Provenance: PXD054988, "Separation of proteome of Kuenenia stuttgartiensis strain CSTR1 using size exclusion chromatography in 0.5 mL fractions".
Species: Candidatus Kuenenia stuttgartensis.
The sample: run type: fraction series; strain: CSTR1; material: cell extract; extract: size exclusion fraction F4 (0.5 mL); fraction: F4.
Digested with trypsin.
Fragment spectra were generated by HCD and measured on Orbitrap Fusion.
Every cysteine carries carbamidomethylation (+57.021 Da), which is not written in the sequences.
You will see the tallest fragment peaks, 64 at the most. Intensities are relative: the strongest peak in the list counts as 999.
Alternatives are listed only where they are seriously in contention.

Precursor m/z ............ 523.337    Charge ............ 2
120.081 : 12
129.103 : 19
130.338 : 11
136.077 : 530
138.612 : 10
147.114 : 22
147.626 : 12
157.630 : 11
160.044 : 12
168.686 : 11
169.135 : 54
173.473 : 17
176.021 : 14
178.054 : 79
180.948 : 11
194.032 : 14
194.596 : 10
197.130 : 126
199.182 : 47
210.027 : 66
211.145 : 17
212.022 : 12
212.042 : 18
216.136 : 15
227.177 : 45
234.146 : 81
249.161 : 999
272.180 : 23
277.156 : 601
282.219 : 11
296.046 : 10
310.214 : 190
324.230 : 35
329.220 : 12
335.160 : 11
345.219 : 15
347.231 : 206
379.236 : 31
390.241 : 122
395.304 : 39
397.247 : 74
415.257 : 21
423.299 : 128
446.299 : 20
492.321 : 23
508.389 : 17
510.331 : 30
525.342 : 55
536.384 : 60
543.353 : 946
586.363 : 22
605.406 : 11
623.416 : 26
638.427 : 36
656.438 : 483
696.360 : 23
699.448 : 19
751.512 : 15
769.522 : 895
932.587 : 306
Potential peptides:
1. IYILPVLSK, probability 99%
PTMs: none
Chemical formula: C52H88N10O12
Share of listed intensity explained: 90%
Bond coverage: 8 of 8
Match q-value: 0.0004
Measured neutral mass: 1044.659 Da
Order not shown by the fragments: none
Assigned peaks:
mz,ion
147.114,y1
234.146,y2
347.231,y3
446.299,y4
543.353,y5
272.180,y5(2+)
656.438,y6
769.522,y7
932.587,y8
277.156,b2
390.241,b3
699.448,b6
129.103,y1-18
216.136,y2-18
329.220,y3-18
525.342,y5-18
638.427,y6-18
751.512,y7-18
249.161,a2
169.135,internal-PV-28
197.130,internal-PV
199.182,internal-IL-28
211.145,internal-LP
227.177,internal-IL
310.214,internal-LPV
324.230,internal-ILP
397.247,internal-PVLS
423.299,internal-ILPV
136.077,imm(Y)